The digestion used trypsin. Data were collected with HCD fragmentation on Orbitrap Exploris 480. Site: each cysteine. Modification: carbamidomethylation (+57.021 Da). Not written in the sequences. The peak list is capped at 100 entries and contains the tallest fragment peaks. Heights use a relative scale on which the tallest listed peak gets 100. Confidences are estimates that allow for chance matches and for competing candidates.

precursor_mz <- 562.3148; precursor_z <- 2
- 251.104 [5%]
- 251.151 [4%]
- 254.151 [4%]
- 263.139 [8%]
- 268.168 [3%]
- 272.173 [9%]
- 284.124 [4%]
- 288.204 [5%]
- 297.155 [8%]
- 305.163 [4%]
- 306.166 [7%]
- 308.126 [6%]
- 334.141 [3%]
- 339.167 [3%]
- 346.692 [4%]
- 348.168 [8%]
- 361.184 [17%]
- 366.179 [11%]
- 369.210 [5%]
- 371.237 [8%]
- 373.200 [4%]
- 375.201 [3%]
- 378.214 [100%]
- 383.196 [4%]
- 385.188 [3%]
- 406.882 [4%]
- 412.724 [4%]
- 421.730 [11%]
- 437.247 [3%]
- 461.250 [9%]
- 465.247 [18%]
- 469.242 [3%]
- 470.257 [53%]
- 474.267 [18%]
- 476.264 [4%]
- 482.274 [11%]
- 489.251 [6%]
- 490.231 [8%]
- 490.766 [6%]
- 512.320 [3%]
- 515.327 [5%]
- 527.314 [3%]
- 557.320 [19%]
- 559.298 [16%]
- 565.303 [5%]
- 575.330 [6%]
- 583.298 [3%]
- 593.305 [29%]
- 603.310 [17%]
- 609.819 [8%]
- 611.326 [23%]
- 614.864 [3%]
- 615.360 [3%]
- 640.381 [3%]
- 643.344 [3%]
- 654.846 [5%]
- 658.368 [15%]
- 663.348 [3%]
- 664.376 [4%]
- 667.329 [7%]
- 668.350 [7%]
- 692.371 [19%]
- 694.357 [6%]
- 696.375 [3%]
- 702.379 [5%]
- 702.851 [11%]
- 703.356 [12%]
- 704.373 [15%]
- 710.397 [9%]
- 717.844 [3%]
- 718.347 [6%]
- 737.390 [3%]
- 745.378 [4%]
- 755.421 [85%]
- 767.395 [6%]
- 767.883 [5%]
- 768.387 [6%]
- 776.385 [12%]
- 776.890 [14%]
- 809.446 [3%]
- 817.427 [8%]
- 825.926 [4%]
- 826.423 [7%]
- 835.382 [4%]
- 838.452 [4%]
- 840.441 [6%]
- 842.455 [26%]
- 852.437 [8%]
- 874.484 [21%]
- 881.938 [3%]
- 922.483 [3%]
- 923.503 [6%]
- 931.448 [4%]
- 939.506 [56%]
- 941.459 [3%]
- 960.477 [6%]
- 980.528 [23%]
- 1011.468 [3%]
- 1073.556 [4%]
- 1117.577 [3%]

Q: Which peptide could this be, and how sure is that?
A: ALPSPTWVPR
Reliability: very high, 99%
Alternative assignments: nothing close

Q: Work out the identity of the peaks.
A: 272.17 (y2); 369.21 (b4); 371.24 (y3); 378.21 (y6 2+); 383.20 (int. PSPT); 385.19 (int. PTW); 412.72 (y7-H2O 2+); 421.73 (y7 2+); 461.25 (y8-H2O 2+); 470.26 (y8 2+); 557.32 (y4); 658.37 (y5); 755.42 (y6); 842.46 (y7); 922.48 (y8-NH3); 939.51 (y8)
Apparently also in the isolation window: HVEVQVFADTHGNVVHLGER, 4+, precursor 561.54. Ions: 361.18 (y3); 366.18 (b3); 465.25 (b4); 474.27 (y4); 593.31 (b5); 611.33 (y5); 692.37 (b6); 710.40 (y6); 923.50 (y8); 980.53 (y9)